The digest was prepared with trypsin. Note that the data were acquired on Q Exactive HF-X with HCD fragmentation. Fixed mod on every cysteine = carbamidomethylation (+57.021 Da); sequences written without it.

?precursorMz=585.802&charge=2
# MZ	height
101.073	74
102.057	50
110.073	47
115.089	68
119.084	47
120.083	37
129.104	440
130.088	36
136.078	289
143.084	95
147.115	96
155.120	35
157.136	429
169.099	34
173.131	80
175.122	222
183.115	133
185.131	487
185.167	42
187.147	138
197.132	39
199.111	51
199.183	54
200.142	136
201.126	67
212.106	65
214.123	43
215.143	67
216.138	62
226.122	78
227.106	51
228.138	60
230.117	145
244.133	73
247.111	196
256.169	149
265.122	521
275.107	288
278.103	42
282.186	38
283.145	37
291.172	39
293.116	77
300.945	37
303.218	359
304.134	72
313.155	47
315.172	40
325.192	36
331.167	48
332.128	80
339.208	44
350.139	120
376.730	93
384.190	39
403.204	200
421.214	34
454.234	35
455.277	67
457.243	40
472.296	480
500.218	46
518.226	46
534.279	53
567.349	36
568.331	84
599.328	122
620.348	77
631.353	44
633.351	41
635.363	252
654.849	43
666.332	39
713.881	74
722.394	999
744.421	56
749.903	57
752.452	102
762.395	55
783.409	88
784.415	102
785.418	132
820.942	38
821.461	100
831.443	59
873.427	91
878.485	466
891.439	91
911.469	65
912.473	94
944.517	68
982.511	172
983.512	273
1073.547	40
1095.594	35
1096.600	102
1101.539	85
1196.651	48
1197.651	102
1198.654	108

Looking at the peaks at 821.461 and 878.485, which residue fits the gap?
That is a gap of 57.024, so it matches glycine (G) (residue mass 57.021).

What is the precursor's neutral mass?
Using (m/z − 1.00728) × 2, the mass is 1169.589 Da.

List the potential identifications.
EYGVSYPTVR (0.99)

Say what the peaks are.
y1 = 175.12; y4 = 472.30; y5 = 635.36; y6 = 722.39; y7 = 821.46; y8 = 878.49; b2 = 293.12; b3 = 350.14; b2-H2O = 275.11; b3-H2O = 332.13; b5-H2O = 518.23; a1 = 102.06; a2 = 265.12; internal GVS-H2O = 226.12; internal GVS = 244.13; immonium Y = 136.08
Another precursor seems to contribute: LAAATQTIAQYTTDKR (3+, m/z 584.66): b2 = 185.13; b3 = 256.17; y2 = 303.22; y5 = 620.35; y6 = 783.41; y7 = 911.47; y8 = 982.51; y9 = 1095.59; y10 = 1196.65